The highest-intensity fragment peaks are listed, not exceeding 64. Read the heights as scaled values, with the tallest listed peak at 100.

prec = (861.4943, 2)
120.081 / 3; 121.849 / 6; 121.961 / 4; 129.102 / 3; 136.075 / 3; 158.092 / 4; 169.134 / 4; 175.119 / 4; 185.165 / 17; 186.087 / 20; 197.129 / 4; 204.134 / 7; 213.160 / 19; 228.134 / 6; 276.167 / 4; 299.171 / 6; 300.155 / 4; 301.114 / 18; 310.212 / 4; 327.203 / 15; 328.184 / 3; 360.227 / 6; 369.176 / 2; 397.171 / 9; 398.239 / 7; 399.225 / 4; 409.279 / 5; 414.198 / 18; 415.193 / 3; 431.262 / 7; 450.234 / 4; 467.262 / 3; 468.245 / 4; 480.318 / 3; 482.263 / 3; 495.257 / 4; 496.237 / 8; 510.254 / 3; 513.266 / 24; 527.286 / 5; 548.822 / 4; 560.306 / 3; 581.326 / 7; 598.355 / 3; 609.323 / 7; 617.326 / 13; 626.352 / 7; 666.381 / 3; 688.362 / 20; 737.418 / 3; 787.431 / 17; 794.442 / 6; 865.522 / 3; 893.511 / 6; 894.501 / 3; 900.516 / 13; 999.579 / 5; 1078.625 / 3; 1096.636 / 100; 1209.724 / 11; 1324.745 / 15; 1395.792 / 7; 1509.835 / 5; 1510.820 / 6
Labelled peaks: 129.102 y1-H2O+, 158.092 internal NA-CO, 169.134 internal PV-CO, 185.165 a2+, 186.087 internal NA, 197.129 internal PV, 204.134 y2+, 213.160 b2+, 228.134 internal LN, 299.171 internal LNA, 300.155 internal ADL, 301.114 internal NAD, 310.212 internal LPV, 327.203 b3+, 360.227 y4+, 398.239 b4+, 409.279 internal PVIV, 414.198 internal LNAD, 431.262 y5+, 480.318 internal PVIVA, 495.257 b5-H2O+, 496.237 b5-NH3+, 513.266 b5+, 548.822 y12++, 560.306 y6+, 598.355 a6+, 609.323 b6-NH3+, 617.326 y7+, 626.352 b6+, 688.362 y8+, 787.431 y9+, 900.516 y10+, 999.579 y11+, 1078.625 y12-H2O+, 1096.636 y12+, 1209.724 y13+, 1324.745 y14+, 1395.792 y15+, 1509.835 y16+
Peptide call: VLNADLPVIVAGEAGVGK, confident
PTMs: none | Precursor error: +1.0 ppm | Explained intensity: 81% | Bonds covered: 14 of 17 | Protein's organism: Paracoccus denitrificans | Neutral mass: 1720.974 Da | Residues the ladder does not order: V1-L2, G15-V16, G17-K18

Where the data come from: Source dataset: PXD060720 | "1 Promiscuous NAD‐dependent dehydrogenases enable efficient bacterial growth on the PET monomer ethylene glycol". The material is from Paracoccus denitrificans SD1. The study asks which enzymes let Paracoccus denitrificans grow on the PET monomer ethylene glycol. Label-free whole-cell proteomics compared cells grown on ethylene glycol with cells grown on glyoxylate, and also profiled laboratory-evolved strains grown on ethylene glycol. Sample details: material: cells. The proteins had been digested by trypsin. Which instrument and fragmentation? Orbitrap Exploris 480 and HCD.